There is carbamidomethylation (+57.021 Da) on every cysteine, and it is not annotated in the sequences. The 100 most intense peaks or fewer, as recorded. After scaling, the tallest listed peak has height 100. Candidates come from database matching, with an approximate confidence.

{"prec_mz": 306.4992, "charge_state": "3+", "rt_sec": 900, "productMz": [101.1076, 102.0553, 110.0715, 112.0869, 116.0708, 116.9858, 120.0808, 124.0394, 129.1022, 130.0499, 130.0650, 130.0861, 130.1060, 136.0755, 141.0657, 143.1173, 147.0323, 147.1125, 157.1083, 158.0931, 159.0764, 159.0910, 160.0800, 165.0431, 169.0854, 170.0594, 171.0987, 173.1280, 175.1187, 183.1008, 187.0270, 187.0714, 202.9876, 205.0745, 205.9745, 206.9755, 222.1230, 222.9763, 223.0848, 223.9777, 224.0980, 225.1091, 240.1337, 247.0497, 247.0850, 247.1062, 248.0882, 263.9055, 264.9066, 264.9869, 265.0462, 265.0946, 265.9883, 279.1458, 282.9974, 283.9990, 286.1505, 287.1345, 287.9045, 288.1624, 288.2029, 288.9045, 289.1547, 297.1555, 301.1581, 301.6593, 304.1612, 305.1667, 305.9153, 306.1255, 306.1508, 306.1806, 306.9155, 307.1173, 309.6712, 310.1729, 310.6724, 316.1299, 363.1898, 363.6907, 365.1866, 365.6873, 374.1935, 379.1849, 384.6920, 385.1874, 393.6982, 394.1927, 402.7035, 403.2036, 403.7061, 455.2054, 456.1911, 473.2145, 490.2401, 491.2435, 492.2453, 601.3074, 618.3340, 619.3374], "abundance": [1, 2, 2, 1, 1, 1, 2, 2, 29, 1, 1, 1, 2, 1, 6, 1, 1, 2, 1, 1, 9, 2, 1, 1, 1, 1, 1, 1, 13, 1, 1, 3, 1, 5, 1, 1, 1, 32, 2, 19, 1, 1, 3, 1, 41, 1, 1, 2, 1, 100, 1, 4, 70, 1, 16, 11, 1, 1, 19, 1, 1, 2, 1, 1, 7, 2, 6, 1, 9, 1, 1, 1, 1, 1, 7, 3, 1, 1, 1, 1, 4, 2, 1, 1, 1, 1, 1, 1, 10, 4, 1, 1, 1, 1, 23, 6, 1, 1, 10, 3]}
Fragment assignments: 175.1187: y1 | 304.1612: y2 | 490.2401: y3 | 618.3340: y4 | 309.6712: y4^2 | 374.1935: y5^2 | 402.7035: y6^2 | 157.1083: y1-H2O | 158.0931: y1-NH3 | 286.1505: y2-H2O | 287.1345: y2-NH3 | 473.2145: y3-NH3 | 601.3074: y4-NH3 | 301.1581: y4-NH3^2 | 365.1866: y5-H2O^2 | 393.6982: y6-H2O^2 | 394.1927: y6-NH3^2 | 143.1173: a2 | 101.1076: immonium K | 102.0553: immonium E | 112.0869: immonium R-NH3 | 159.0910: immonium W | 301.6593: y4-NH3^2 isotope | 305.1667: y2 isotope | 310.1729: y4^2 isotope | 310.6724: y4^2 2nd isotope | 365.6873: y5-H2O^2 isotope | 403.2036: y6^2 isotope | 403.7061: y6^2 2nd isotope | 491.2435: y3 isotope | 492.2453: y3 2nd isotope | 619.3374: y4 isotope
Assignment: IGEKWER 0.99
Mods: none
Share of listed intensity explained: 22%
Bonds covered: 6 of 6
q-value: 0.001
Observed mass: 916.476 Da

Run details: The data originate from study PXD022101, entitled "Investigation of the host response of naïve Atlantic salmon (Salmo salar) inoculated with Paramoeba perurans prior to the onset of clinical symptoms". Species: Salmo salar. Recorded for this sample: material: blood serum. The proteins were cleaved with trypsin. Precursors were fragmented using HCD; instrument: Q Exactive.